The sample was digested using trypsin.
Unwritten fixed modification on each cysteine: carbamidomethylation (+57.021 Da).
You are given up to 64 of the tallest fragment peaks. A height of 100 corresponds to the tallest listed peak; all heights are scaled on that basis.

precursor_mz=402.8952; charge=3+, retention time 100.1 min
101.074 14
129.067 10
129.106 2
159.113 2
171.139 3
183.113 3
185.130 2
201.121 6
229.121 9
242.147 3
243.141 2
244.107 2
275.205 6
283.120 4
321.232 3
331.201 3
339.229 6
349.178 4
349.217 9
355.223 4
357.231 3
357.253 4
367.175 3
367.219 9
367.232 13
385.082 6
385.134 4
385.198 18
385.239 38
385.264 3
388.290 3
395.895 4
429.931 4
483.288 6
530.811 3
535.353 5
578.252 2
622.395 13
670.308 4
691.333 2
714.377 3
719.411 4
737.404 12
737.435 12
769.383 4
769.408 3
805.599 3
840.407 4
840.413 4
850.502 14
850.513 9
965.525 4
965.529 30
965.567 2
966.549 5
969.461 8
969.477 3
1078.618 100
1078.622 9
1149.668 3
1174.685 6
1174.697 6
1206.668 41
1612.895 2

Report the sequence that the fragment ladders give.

For the precursor at m/z 402.8952 in charge state 3+, the neutral mass is 1205.664 Da.

y series read C-terminus first; origin at water plus a proton (19.018):
y2 275.205: +256.187 = possibly K + K
y3 388.290: +113.085 = L/I
y4 535.353: +147.063 = F
y5 622.395: +87.042 = S
y7 850.502: +228.107 = perhaps D + L/I, or E + V, or M + P (order unknown)
y8 965.529: +115.027 = D
y9 1078.618: +113.089 = L/I
y10 1149.668: +71.050 = A
Intact peptide (MH+) less the final y ion: 57.00 = G

b series read N-terminus first; origin at a proton (1.007):
b? 129.067: +128.060 = perhaps Q, or A + G (order unknown)
b? 242.147: +113.080 = L/I

So far the sequence reads GALD[228.107 Da]SFL[256.187 Da], with masses in place of the unread parts. Any L could be I.

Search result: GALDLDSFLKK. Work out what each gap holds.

The gap of 228.107 is LD, calculated 228.111.
The gap of 256.187 is KK, calculated 256.190.
Total: 1205.666 Da calculated, 1205.664 Da from the precursor.

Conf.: 0.99
Matched peaks:
* 275.205 = y2+ +KK
* 388.290 = y3+ +L
* 535.353 = y4+ +F
* 622.395 = y5+ +S
* 850.502 = y7+ +LD
* 965.529 = y8+ +D
* 1078.618 = y9+ +L
* 1149.668 = y10+ +A
* 129.067 = b2+ +GA
* 242.147 = b3+ +L
* 719.411 = y6-H2O+
* 530.811 = y9-H2O++
* 1206.668 = prec+